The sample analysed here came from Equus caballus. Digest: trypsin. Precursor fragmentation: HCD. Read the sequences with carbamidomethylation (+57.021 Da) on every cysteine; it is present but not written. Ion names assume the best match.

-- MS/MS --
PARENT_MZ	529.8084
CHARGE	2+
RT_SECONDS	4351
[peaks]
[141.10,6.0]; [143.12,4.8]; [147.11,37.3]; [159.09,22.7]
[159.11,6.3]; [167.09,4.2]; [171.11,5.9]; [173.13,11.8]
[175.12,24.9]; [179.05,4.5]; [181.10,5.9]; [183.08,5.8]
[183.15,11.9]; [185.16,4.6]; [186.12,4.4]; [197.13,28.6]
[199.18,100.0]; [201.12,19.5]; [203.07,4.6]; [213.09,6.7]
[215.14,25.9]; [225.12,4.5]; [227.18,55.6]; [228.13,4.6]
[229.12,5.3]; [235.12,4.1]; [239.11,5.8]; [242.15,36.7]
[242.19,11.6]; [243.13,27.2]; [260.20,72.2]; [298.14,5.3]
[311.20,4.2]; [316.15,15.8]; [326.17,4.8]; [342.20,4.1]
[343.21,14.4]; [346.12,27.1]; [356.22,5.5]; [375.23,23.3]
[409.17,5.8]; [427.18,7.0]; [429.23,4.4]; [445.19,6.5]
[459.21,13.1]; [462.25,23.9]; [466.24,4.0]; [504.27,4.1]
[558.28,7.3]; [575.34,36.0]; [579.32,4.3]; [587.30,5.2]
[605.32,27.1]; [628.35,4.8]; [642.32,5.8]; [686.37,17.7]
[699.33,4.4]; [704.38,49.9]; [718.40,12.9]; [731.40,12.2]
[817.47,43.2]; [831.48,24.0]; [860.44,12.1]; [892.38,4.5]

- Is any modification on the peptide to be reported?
  No reportable modification.

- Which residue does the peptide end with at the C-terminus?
  K = lysine.

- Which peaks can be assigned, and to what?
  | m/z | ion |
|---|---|
| 147.11 | y1 |
| 260.20 | y2 |
| 375.23 | y3 |
| 462.25 | y4 |
| 575.34 | y5 |
| 704.38 | y6 |
| 817.47 | y7 |
| 242.15 | b3 |
| 242.19 | y2-H2O |
| 686.37 | y6-H2O |
| 298.14 | int. LSD-H2O |
| 316.15 | int. LSD |
| 429.23 | int. LSDL |
| 445.19 | int. ELSD |

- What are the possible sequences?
  - GALLELSDLK [very strong, 99%]

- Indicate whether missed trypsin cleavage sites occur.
  Missed sites: 0.